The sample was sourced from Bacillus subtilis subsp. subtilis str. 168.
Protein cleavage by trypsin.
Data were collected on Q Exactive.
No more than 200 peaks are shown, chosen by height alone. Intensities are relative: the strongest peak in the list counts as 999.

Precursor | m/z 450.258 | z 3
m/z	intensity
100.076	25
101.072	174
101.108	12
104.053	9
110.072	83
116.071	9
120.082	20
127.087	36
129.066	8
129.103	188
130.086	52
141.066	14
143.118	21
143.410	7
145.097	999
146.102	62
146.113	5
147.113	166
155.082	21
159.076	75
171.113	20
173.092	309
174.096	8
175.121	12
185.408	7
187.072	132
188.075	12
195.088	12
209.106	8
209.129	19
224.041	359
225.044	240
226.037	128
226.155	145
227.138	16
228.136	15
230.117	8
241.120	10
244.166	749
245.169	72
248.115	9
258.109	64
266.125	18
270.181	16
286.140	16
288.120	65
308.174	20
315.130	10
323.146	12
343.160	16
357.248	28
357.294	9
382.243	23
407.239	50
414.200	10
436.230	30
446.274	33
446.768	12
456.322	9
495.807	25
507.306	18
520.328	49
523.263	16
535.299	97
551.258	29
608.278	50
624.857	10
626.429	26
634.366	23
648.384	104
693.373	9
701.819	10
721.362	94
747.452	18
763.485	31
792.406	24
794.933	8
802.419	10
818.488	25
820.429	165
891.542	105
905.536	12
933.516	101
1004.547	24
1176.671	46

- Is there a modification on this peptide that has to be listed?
  The answer is no.

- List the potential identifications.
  {"TADAVGAHGIVIPK": "99%"}

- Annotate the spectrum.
  - 101.072: internal GA-CO
- 101.108: immonium K
- 110.072: immonium H
- 129.066: internal GA
- 129.103: y1-H2O
- 130.086: y1-NH3
- 143.118: internal AV-CO
- 145.097: a2
- 146.102: a2 isotope
- 147.113: y1
- 155.082: b2-H2O
- 159.076: internal AD-CO
- 171.113: internal AV
- 173.092: b2
- 174.096: b2 isotope
- 187.072: internal AD
- 188.075: internal AD isotope
- 195.088: internal HG
- 226.155: y2-H2O
- 227.138: y2-NH3
- 228.136: internal AVG
- 244.166: y2
- 245.169: y2 isotope
- 258.109: internal ADA
- 266.125: internal GAH
- 270.181: internal GIV
- 286.140: internal DAV
- 288.120: b3
- 308.174: internal HGI
- 323.146: internal GAHG
- 343.160: internal DAVG
- 357.248: y3
- 382.243: y7^2
- 407.239: internal HGIV
- 446.274: y9^2
- 456.322: y4
- 495.807: y10^2
- 626.429: y6
- 763.485: y7
- 891.542: y9
- 1176.671: y12